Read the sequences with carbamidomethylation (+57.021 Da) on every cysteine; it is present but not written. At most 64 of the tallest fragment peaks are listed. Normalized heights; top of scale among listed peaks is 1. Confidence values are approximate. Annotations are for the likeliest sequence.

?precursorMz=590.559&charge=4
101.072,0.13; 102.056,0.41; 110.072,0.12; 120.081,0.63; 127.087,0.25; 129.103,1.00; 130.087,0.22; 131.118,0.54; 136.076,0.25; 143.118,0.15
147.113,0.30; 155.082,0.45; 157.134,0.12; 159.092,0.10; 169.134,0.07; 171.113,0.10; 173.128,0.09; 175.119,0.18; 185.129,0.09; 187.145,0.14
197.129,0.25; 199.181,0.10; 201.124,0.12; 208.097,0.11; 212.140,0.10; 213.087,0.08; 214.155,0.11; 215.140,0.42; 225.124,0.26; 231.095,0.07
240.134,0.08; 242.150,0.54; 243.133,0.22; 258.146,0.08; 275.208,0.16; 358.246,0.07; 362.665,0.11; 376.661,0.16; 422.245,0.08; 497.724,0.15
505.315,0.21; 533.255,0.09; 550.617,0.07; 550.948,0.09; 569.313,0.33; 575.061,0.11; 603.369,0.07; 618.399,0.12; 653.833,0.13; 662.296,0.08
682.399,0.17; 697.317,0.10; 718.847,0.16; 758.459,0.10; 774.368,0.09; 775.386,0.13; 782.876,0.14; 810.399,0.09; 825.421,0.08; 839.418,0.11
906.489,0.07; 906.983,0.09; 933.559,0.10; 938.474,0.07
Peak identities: y1 at 147.11, y2 at 275.21, y3 at 422.25, y4 at 569.31, y5 at 682.40, y15²⁺ at 938.47, b2 at 242.15, b11²⁺ at 653.83, b13²⁺ at 782.88, b14²⁺ at 839.42, y1-H2O at 129.10, y1-NH3 at 130.09, y3-CH4SO at 358.25, y4-CH4SO at 505.32, y5-CH4SO at 618.40, b2-NH3 at 225.12, b13-NH3²⁺ at 774.37, a2 at 214.16, immonium Q at 101.07, immonium E at 102.06, immonium F at 120.08
Proposed peptide: LQLETEIEALKEELLFM(ox)KK, carrying a calcium ion in place of two protons (+37.947 Da) at an undetermined site - probable, 90%
Source protein: Keratin, type I cytoskeletal 18 (KRT18, P05783)
Residues: 197-215

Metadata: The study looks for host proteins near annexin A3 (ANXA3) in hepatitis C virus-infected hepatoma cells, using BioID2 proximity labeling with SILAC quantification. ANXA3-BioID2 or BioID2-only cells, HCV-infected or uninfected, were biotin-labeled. The proteins had been digested by trypsin. The instrument in this experiment was Q Exactive; ions were fragmented by HCD.